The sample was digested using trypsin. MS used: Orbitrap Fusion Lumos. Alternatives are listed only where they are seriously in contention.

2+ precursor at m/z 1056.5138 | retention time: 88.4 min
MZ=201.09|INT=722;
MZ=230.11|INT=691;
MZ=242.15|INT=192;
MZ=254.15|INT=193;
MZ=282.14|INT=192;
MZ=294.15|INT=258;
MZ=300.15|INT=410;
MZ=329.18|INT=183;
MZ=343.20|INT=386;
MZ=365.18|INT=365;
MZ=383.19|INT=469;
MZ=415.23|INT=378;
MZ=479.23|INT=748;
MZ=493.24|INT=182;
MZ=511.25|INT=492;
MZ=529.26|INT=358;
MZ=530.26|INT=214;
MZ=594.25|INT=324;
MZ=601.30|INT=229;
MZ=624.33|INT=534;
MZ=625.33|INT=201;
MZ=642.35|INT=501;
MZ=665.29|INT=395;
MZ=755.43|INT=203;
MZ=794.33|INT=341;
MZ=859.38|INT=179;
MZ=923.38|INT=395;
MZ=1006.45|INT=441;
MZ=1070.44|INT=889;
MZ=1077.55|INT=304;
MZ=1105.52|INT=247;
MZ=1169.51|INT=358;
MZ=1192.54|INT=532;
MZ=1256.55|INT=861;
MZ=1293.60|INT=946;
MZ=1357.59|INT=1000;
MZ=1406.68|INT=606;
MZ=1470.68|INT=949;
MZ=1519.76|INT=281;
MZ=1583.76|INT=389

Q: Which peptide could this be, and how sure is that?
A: EAVTQLLTSVFEEADGQM[Oxidation]K, 99%

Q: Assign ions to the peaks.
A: y2 (294.15); y4 (479.23); y5 (594.25); y6 (665.29); y7 (794.33); y8 (923.38); y9 (1070.44); y10 (1169.51); y11 (1256.55); y12 (1357.59); y13 (1470.68); y14 (1583.76); b2 (201.09); b3 (300.15); b5 (529.26); b6 (642.35); b7 (755.43); y4-CH4SO (415.23); y5-CH4SO (530.26); y6-CH4SO (601.30); y8-CH4SO (859.38); y9-CH4SO (1006.45); y10-CH4SO (1105.52); y11-CH4SO (1192.54); y12-CH4SO (1293.60); y13-CH4SO (1406.68); y14-CH4SO (1519.76); b3-H2O (282.14); b4-H2O (383.19); b5-H2O (511.25); b6-H2O (624.33); int. TQ (230.11); int. QL (242.15); int. VTQ (329.18); int. TQL (343.20)

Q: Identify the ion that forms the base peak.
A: m/z 1357.59 is labelled y12, which refers to the last 12 residues (TSVFEEADGQMK), charge 1+.